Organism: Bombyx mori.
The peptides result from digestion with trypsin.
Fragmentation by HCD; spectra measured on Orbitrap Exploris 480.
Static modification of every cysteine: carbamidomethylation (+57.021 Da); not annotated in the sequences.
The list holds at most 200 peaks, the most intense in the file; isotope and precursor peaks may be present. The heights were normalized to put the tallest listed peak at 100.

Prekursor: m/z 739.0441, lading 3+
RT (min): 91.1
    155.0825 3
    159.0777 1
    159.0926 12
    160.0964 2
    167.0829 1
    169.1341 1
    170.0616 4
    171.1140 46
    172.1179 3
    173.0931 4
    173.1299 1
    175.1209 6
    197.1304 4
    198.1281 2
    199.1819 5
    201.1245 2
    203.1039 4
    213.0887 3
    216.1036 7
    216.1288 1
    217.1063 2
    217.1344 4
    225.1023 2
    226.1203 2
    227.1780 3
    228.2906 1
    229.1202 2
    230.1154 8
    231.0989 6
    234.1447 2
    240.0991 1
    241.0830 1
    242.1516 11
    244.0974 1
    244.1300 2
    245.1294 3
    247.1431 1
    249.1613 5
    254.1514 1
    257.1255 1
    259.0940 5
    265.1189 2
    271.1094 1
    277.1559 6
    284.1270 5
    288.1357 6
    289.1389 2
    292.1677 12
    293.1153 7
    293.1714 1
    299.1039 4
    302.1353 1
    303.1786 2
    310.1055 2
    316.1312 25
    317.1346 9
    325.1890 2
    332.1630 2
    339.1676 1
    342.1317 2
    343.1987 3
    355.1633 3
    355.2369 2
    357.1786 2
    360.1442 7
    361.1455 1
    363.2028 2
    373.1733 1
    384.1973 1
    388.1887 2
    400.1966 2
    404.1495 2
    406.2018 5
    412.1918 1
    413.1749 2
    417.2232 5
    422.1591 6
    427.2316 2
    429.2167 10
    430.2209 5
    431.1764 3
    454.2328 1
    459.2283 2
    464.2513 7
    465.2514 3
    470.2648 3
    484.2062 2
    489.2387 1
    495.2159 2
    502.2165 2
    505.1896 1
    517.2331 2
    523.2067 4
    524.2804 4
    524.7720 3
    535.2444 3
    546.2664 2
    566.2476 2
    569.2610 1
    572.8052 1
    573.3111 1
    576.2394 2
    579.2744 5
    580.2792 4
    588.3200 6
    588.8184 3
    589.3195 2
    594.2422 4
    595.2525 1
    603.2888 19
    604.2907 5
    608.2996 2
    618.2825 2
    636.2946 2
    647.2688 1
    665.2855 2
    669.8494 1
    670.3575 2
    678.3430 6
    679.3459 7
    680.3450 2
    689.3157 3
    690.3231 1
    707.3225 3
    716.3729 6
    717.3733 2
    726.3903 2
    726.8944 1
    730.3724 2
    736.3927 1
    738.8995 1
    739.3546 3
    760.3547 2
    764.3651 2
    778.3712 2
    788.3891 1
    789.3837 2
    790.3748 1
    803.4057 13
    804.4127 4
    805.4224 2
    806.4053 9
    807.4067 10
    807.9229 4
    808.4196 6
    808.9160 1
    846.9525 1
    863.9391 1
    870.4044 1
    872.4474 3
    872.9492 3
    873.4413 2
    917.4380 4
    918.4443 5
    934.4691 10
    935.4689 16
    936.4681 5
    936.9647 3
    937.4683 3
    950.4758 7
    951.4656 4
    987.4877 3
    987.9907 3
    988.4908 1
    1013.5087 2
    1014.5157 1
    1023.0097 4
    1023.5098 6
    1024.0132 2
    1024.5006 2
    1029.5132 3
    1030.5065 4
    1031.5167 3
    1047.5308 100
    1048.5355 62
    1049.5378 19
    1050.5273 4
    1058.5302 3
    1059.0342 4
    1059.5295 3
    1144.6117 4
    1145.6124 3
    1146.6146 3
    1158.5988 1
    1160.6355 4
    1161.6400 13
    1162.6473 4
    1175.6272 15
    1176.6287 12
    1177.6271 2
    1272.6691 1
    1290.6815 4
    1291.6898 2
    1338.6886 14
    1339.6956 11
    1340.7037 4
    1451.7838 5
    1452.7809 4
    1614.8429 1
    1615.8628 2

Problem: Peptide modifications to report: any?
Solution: The answer is no.

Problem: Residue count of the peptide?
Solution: 20 amino acid residues.

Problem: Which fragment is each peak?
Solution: [(175.1209, "y1 +R"), (303.1786, "y3 +GA"), (417.2232, "y4 +N"), (546.2664, "y5 +E"), (603.2888, "y6 +G"), (716.3729, "y7 +I"), (803.4057, "y8 +S"), (950.4758, "y9 +F"), (1047.5308, "y10 +P"), (1175.6272, "y11 +K"), (588.3200, "y11++"), (1338.6886, "y12 +Y"), (669.8494, "y12++"), (1451.7838, "y13 +L"), (726.3903, "y13++"), (1614.8429, "y14 +Y"), (807.9229, "y14++"), (872.4474, "y15++ +E"), (987.4877, "y17++ +TE"), (1023.0097, "y18++ +A"), (1058.5302, "y19++ +A"), (171.1140, "b2 +VA"), (242.1516, "b3 +A"), (343.1987, "b4 +T"), (400.1966, "y4-NH3"), (1029.5132, "y10-H2O"), (1030.5065, "y10-NH3"), (1158.5988, "y11-NH3"), (863.9391, "y15-NH3++"), (325.1890, "b4-H2O"), (454.2328, "b5-H2O"), (155.0825, "AT-H2O internal"), (173.0931, "AT internal"), (173.1299, "SI-CO internal"), (201.1245, "SI internal"), (203.1039, "TE-CO internal"), (213.0887, "TE-H2O internal"), (217.1344, "PF-CO internal"), (226.1203, "AAT-H2O internal"), (231.0989, "TE internal"), (241.0830, "EE-H2O internal"), (244.1300, "AAT internal"), (245.1294, "PF internal"), (249.1613, "YL-CO internal"), (259.0940, "EE internal"), (265.1189, "EY-CO internal"), (277.1559, "YL internal"), (284.1270, "ATE-H2O internal"), (292.1677, "YK internal"), (293.1153, "EY internal"), (302.1353, "ATE internal"), (332.1630, "PFS internal"), (342.1317, "TEE-H2O internal"), (360.1442, "TEE internal"), (373.1733, "AATE internal"), (388.1887, "EYL-H2O internal"), (404.1495, "EEY-H2O internal"), (406.2018, "EYL internal"), (422.1591, "EEY internal"), (523.2067, "TEEY internal"), (535.2444, "EEYL internal"), (569.2610, "EYLY internal"), (172.1179, "b2 iso1"), (293.1714, "YK internal iso1"), (361.1455, "TEE internal iso1"), (588.8184, "y11++ iso1"), (589.3195, "y11++ iso2"), (604.2907, "y6 iso1"), (717.3733, "y7 iso1"), (726.8944, "y13++ iso1"), (804.4127, "y8 iso1"), (805.4224, "y8 iso2"), (808.4196, "y14++ iso1"), (808.9160, "y14++ iso2"), (872.9492, "y15++ iso1"), (987.9907, "y17++ iso1"), (988.4908, "y17++ iso2"), (1023.5098, "y18++ iso1"), (1024.0132, "y18++ iso2"), (1031.5167, "y10-NH3 iso1"), (1048.5355, "y10 iso1"), (1049.5378, "y10 iso2"), (1059.0342, "y19++ iso1"), (1059.5295, "y19++ iso2"), (1176.6287, "y11 iso1"), (1177.6271, "y11 iso2"), (1339.6956, "y12 iso1"), (1340.7037, "y12 iso2"), (1452.7809, "y13 iso1")]

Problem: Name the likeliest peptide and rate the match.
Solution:
1) VAATEEYLYKPFSIGENGAR (prob. 99%)
Apparently also in the isolation window: WELLQQVDTSTR/2 at m/z 738.38, with b2 316.1312, y3 363.2028, b3 429.2167, y4 464.2513, y5 579.2744, b5 670.3575, y6 678.3430, y7 806.4053, y8 934.4691, y10 1160.6355